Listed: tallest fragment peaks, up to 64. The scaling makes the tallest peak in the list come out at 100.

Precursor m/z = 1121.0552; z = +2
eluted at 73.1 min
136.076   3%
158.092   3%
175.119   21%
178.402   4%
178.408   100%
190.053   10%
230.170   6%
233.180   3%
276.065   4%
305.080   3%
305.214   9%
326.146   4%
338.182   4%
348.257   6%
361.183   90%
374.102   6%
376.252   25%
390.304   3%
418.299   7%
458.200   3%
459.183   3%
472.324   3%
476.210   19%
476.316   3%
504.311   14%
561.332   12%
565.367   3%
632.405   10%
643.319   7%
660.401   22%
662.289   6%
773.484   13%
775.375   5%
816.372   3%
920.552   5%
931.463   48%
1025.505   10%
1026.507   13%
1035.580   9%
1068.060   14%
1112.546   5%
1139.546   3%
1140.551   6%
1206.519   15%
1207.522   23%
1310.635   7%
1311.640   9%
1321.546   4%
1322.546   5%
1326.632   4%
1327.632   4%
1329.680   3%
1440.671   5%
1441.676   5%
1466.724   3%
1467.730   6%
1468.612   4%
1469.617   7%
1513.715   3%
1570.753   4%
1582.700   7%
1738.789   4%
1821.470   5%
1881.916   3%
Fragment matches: 158.092 y1-NH3 | 175.119 y1 | 276.065 DC(+57.02) internal | 305.214 whole tag | 348.257 a1 | 361.183 y3 | 376.252 b1 | 458.200 y4-H2O | 459.183 y4-NH3 | 476.210 y4 | 476.316 a2 | 504.311 b2 | 561.332 b3 | 632.405 a4 | 660.401 b4 | 662.289 y5 | 773.484 b5 | 775.375 y6 | 920.552 b6 | 931.463 y8 | 1035.580 b7 | 1112.546 parent-NH3++ | 1206.519 y10 | 1310.635 b9 | 1311.640 b9 13C | 1321.546 y11 | 1322.546 y11 13C | 1466.724 b11 | 1468.612 y12
Candidate peptides:
1. (+304.21)-AQGVLFDC(+57.02)DGVLWN(+0.98)GER (very strong, 99%)
PTMs: a TMTpro tag on the N-terminus, carbamidomethylation on C8 and deamidation on N14
Monoisotopic mass: 2240.0857 Da
Precursor error: +4.5 ppm
Intensity explained: 56%
Cleavages seen: 13 of 16
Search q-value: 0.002
Protein's organism: Homo sapiens
Neutral mass: 2240.096 Da
Order taken from the database: C8-D9, G10-V11, G15-E16

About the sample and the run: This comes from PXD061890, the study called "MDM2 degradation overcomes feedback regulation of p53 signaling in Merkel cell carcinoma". Organism: Homo sapiens. The study tests whether degrading MDM2 (KTX-049, KT-253) activates p53 more potently than inhibiting it (DS-3032) in Merkel cell carcinoma. In this dataset, virus-positive MCC cell lines MKL-1 and WaGa were treated in triplicate with DMSO, KTX-049 or DS-3032 for 1 or 24 h. Their proteomes were profiled by TMT multiplexing, with each run being one fraction of a cell-line plex. The enzyme used for digestion was trypsin. Fragmentation: HCD; instrument: Orbitrap Fusion Lumos.